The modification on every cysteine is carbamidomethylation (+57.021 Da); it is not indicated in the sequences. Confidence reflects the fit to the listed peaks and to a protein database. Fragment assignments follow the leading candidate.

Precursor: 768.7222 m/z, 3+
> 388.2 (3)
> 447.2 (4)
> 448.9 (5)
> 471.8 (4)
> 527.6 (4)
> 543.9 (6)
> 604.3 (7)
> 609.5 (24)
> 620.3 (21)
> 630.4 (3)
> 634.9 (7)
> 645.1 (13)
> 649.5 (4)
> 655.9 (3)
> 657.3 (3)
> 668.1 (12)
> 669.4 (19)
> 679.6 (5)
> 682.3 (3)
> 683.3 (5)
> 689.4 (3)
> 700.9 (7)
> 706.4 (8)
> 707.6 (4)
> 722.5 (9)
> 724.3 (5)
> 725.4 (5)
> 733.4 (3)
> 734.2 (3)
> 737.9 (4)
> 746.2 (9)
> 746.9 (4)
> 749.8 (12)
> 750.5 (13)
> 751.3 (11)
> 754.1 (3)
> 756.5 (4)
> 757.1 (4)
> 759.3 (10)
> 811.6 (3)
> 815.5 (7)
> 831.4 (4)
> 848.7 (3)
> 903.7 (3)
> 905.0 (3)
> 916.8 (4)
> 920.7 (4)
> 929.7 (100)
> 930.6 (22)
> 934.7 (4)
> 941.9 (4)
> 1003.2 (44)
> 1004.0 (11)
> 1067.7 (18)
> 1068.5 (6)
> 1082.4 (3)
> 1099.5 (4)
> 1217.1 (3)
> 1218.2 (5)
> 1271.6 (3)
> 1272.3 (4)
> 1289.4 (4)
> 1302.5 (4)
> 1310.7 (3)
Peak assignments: {"815.5": "y14++", "929.7": "y16++ +PM", "620.3": "y16+++", "1003.2": "y17++ +F", "669.4": "y17+++", "1067.7": "y18++ +E", "749.8": "y19+++ +L", "447.2": "b4", "682.3": "b12++", "657.3": "b6-H2O"}
Likeliest peptide: GLEFPMTDLDMLSPIHTPQR[+6.0201], near certain
Modifications: a heavy SILAC label on R20
Molecular formula: C95[13C]6H160N26O31S2
Precursor mass error: +2.7 ppm
Share of listed intensity explained: 42%
Cleavages seen: 6 of 19
Source protein: Target of Myb1 membrane trafficking protein (Tom1, O88746)
Residues: 148-167

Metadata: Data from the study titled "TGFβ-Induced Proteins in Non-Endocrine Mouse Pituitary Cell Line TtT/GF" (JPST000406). This one is from Mus musculus. Sample details: strain: TtT/GF; material: cultured cells; silac mix: vehicle (light) and SB431542 TGFβ receptor I inhibitor (heavy); fraction: fraction 4. Peptides were generated by digestion with trypsin. Instrument of acquisition: LTQ Orbitrap. MS2 resolution: low (0.5 m/z tolerance).